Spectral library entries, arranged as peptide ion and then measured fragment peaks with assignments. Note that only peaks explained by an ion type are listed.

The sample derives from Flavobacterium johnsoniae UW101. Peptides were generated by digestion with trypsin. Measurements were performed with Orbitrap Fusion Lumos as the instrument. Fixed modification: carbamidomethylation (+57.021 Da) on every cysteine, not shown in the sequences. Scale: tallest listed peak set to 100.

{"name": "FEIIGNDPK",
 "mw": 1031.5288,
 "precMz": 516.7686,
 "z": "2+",
 "ions": [[102.054,3,"imm(E)"],[120.080,65,"imm(F)"],[129.101,8,"y1-H2O"],[130.085,2,"y1-NH3"],[147.112,7,"y1"],[199.179,16,"II-CO internal"],[215.138,4,"EI-CO internal"],[226.154,13,"y2-H2O"],[227.174,7,"II internal"],[243.133,4,"EI internal"],[244.165,100,"y2"],[249.122,77,"a2"],[277.117,89,"b2"],[285.154,2,"IGN internal"],[287.098,5,"GND internal"],[341.180,2,"y3-H2O"],[359.191,4,"y3"],[390.201,13,"b3"],[400.181,14,"IGND internal"],[473.233,3,"y4"],[513.227,2,"y5-NH3"],[530.254,46,"y5"],[626.311,2,"y6-NH3"],[643.338,51,"y6"],[756.421,48,"y7"],[867.451,2,"y8-H2O"],[885.462,8,"y8"]]}
How sure: 99%

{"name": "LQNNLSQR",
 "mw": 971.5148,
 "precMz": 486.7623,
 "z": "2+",
 "ions": [[158.091,3,"y1-NH3"],[175.118,12,"y1"],[225.122,11,"b2-NH3"],[229.092,3,"NN internal"],[242.148,19,"b2"],[243.107,3,"QN internal"],[286.150,4,"y2-NH3"],[303.176,7,"y2"],[342.175,4,"NNL internal"],[356.190,3,"b3"],[390.207,24,"y3"],[421.215,12,"y7-H2O^2+"],[430.220,3,"y7^2+"],[503.290,10,"y4"],[600.305,3,"y5-NH3"],[617.333,13,"y5"],[714.349,11,"y6-NH3"],[731.374,100,"y6"],[842.406,21,"y7-NH3"],[859.430,11,"y7"]]}
How sure: 99%